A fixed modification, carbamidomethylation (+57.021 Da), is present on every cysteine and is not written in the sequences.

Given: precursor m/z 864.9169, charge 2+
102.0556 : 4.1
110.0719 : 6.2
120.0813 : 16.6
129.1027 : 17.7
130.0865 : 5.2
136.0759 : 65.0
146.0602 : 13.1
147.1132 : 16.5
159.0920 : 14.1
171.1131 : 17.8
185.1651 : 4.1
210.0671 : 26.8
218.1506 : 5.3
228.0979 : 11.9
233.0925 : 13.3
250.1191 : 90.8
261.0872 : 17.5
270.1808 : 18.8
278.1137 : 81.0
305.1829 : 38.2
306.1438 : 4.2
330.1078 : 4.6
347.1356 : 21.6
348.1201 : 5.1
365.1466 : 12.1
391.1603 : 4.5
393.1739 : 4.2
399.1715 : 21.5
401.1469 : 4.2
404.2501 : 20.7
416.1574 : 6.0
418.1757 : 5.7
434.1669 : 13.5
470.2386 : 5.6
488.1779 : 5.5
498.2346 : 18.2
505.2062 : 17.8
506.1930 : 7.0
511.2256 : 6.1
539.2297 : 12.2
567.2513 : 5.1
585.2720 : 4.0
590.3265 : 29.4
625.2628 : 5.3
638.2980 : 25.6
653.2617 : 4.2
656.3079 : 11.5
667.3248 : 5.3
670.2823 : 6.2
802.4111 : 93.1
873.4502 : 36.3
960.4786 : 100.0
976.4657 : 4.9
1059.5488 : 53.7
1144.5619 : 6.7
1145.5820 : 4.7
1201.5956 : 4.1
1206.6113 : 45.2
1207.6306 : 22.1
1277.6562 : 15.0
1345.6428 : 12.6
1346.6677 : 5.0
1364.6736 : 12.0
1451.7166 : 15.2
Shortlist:
1) NYSSAFVSAPDWVSAK [almost certain, 99%]
Precursor error: +2.2 ppm
Explained intensity: 76%
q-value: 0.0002
From protein: Diaminopropionate ammonia-lyase (dpaL1, Q181U9)
Residues: 311-326
Order not fixed by the main ion series: N1-Y2, P10-D11
Fragment matches:
ion	m/z
y9	960.4786
y7	802.4111
a2	250.1191
b2	278.1137
imm(Y)	136.0759
y10	1059.5488
y11	1206.6113
y3	305.1829
y8	873.4502
y5	590.3265
b3-H2O	347.1356
y4	404.2501
int(PDWV)	498.2346
b5-H2O	505.2062
y1-H2O	129.1027
b2-NH3	261.0872
imm(F)	120.0813
y1	147.1132
y14	1451.7166
y12	1277.6562
imm(W)	159.0920
b4-H2O	434.1669
b3	365.1466
y13	1364.6736
int(PDWVSA)	656.3079
b5-NH3	506.1930
b6	670.2823
y2	218.1506
y1-NH3	130.0865
b3-NH3	348.1201
y13-H2O	1346.6677
b6-NH3	653.2617
int(SAF)	306.1438

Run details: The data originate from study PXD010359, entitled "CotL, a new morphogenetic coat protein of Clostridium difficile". The biological source of the sample is Clostridioides difficile 630. The sample: strain: 630; material: spores; extract: total spore proteins, urea 8 M. Cleaved with trypsin. Which instrument and fragmentation? Q Exactive HF and HCD.